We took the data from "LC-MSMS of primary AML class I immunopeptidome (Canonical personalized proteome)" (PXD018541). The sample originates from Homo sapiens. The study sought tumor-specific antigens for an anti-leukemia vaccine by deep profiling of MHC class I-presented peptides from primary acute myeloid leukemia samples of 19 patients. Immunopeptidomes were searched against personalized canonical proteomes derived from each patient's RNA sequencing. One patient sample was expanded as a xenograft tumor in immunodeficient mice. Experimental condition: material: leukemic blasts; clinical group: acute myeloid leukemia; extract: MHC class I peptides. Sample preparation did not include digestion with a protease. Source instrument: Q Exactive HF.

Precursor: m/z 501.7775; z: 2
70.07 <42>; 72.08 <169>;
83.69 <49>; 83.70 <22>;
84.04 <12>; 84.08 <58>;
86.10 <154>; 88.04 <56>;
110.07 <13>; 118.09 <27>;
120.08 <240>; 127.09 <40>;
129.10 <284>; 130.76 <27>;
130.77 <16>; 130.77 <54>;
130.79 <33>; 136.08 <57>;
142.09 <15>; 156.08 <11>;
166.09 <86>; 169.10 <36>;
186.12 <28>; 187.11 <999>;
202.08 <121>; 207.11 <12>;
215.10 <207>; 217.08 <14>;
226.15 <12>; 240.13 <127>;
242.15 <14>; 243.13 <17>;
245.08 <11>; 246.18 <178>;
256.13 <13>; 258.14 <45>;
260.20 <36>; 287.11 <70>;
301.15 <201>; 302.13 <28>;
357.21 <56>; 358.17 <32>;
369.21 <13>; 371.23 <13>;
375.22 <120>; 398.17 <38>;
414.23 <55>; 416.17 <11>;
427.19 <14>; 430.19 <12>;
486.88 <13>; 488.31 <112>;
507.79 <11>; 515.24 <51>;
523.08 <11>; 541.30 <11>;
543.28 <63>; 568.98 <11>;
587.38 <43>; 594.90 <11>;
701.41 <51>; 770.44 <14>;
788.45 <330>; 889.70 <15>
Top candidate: DVSNVIEKV (0.99)
PTMs: none | Calculated mass: 1001.5393 Da | Error: +1.1 ppm | Cleavages seen: 7 of 8 | Protein match: Rho-related BTB domain-containing protein 3 (RHOBTB3, O94955) | Protein positions: 370-378 | Precursor neutral mass: 1001.540 Da | Residues the ladder does not order: D1-V2
Fragment annotation:
118.09	y1
246.18	y2
375.22	y3
488.31	y4
587.38	y5
701.41	y6
788.45	y7
215.10	b2
302.13	b3
416.17	b4
515.24	b5
357.21	y3-H2O
770.44	y7-H2O
398.17	b4-H2O
88.04	a1
187.11	a2
202.08	int SN
240.13	int EK-H2O
243.13	int IE
258.14	int EK
301.15	int VSN
371.23	int IEK
414.23	int SNVI
72.08	immonium V
84.04	immonium E-H2O
84.08	immonium K-NH3
86.10	immonium L/I